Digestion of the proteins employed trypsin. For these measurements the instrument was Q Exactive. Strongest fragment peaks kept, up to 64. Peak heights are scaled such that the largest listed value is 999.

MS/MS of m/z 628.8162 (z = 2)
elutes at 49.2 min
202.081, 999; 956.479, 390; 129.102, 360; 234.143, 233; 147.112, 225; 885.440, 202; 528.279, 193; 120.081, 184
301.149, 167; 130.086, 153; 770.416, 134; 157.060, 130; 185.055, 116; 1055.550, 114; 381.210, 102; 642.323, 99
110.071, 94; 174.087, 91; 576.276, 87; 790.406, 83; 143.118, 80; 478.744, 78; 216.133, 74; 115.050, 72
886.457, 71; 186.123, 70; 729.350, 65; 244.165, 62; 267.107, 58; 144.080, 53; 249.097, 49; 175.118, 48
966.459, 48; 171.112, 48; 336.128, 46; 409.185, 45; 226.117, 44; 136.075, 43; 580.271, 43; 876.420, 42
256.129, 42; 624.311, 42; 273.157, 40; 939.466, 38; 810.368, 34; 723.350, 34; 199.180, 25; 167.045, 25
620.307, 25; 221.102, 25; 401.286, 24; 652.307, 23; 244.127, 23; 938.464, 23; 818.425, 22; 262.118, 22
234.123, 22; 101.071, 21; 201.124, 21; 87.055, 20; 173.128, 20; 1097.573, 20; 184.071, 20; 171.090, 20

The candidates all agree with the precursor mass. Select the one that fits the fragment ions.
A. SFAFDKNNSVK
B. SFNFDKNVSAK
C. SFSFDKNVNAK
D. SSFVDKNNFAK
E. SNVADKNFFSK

Option E: SNVADKNFFSK.

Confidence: 0.99
Peak assignments: y1+ 147.112, y2+ 234.143, y3+ 381.210, y4+ 528.279, y5+ 642.323, y6+ 770.416, y7+ 885.440, y8+ 956.479, y8++ 478.744, y9+ 1055.550, b2+ 202.081, b3+ 301.149, b7+ 729.350, b8+ 876.420, y1-H2O+ 129.102, y1-NH3+ 130.086, y2-H2O+ 216.133, y5-H2O+ 624.311, y8-H2O+ 938.464, b2-H2O+ 184.071, b2-NH3+ 185.055, a2+ 174.087, a3+ 273.157, precursor-NH3++ 620.307, int. VA-CO 143.118, int. VA 171.112, int. NF-CO 234.123, int. DK 244.127, int. NF 262.118, int. NFF 409.185, imm. N 87.055, imm. F 120.081